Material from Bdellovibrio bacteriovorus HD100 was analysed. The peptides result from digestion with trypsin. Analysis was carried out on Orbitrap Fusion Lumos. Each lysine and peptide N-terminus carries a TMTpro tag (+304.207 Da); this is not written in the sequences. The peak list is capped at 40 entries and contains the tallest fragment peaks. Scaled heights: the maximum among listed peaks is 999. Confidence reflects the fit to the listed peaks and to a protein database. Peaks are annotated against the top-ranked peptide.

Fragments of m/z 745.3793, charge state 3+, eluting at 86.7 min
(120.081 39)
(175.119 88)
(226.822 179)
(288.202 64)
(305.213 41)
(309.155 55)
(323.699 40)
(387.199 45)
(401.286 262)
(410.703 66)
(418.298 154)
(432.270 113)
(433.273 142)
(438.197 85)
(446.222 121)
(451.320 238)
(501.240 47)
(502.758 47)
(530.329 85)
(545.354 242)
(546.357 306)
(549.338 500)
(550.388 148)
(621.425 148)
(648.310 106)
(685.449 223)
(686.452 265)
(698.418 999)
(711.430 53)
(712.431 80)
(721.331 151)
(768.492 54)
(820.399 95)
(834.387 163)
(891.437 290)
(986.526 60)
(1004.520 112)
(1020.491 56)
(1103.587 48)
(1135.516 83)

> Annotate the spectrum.
175.119 -> y(1), 387.199 -> y(3), 501.240 -> y(4), 648.310 -> y(5), 834.387 -> y(6), 1020.491 -> y(8), 1135.516 -> y(9), 418.298 -> b(1), 549.338 -> b(2), 986.526 -> b(6), 309.155 -> internal PPN, 438.197 -> internal PPNE, 120.081 -> immonium F, 305.213 -> tag ion

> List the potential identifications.
1. IMPPNEIDSVWFNPDR - 0.99
Likely also present: EGDDVALVGFGTFAVK/3 at m/z 745.08, with 451.320 -> y(1), 550.388 -> y(2), 621.425 -> y(3), 721.331 -> b(4), 768.492 -> y(4), 820.399 -> b(5), 891.437 -> b(6), 1004.520 -> b(7), 1103.587 -> b(8)